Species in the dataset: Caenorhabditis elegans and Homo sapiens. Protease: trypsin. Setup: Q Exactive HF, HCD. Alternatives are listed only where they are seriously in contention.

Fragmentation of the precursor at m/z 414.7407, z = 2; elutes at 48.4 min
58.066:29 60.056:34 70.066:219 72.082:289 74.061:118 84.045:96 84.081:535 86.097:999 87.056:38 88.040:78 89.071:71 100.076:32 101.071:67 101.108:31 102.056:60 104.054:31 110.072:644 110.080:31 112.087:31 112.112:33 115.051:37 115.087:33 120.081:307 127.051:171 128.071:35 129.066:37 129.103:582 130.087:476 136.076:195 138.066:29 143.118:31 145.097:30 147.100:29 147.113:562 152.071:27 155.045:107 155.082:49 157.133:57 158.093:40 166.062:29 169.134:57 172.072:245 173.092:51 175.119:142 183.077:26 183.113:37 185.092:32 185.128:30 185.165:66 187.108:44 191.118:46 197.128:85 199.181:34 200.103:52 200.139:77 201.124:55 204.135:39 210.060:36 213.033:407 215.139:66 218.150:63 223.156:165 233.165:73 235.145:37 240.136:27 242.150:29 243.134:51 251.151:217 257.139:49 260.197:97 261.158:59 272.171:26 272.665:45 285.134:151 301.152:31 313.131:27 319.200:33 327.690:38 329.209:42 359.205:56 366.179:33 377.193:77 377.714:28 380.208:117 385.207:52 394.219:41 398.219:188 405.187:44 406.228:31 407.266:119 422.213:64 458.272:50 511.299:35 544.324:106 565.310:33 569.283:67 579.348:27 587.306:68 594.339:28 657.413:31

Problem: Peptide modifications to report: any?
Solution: None to report.

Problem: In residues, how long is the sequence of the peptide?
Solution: A total of 7 residues.

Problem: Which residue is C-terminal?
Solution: Lysine, i.e. K.

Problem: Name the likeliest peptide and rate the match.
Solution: GNLHFLK
Confidence: highly likely
Next best: n/a

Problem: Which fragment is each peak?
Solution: 84.081 imm. K-NH3, 86.097 imm. L/I, 87.056 imm. N, 101.108 imm. K, 110.072 imm. H, 120.081 imm. F, 129.103 y1-H2O, 130.087 y1-NH3, 147.113 y1, 155.045 b2-NH3, 172.072 b2, 260.197 y2, 272.665 y4^2, 329.209 y5^2, 377.714 y6-NH3^2, 394.219 a4, 398.219 LHF internal, 405.187 b4-NH3, 406.228 p-NH3^2, 407.266 y3, 422.213 b4, 544.324 y4, 569.283 b5, 657.413 y5

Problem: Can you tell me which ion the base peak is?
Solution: Ion: imm. L/I. m/z: 86.097. Corresponds to the immonium ion of leucine or isoleucine.

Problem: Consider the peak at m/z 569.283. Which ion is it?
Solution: m/z: 569.283 | Ion: b5 | Description: the first 5 residues (GNLHF), charge 1+

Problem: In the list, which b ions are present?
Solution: b2, b4 and b5.